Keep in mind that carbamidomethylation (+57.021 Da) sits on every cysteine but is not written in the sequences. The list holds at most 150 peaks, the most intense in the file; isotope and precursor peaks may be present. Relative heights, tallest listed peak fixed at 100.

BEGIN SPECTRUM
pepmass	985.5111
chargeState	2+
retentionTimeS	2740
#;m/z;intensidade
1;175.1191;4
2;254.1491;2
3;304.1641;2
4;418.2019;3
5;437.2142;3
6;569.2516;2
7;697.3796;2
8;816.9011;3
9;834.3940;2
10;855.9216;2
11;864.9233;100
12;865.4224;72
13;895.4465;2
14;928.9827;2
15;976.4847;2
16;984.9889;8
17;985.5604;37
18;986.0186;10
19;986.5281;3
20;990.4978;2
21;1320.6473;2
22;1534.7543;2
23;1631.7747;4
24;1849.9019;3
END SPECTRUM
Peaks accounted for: y1 +R 175.1191, y2 +E 304.1641, y3 +N 418.2019, y7 834.3940, y9 +GV 990.4978, y15 1534.7543, y16 +P 1631.7747, y17^2+ +P 864.9233, y18^2+ +K 928.9827, y17-18^2+ 855.9216, y17^2+ 13C 865.4224
Proposed peptides: {"LKPPTGTDVAGVSTLDNER": 0.99}
PTMs: none
Precursor error: -2.0 ppm
Neutral mass: 1969.008 Da
Residues whose order the peaks leave open: T5-A10, G11-V12, S13-D16

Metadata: The sample originates from Myxococcus xanthus DK 1622. The sample: strain: DK1622 derivative. The enzyme used for digestion was trypsin. The peptides were measured on Q Exactive.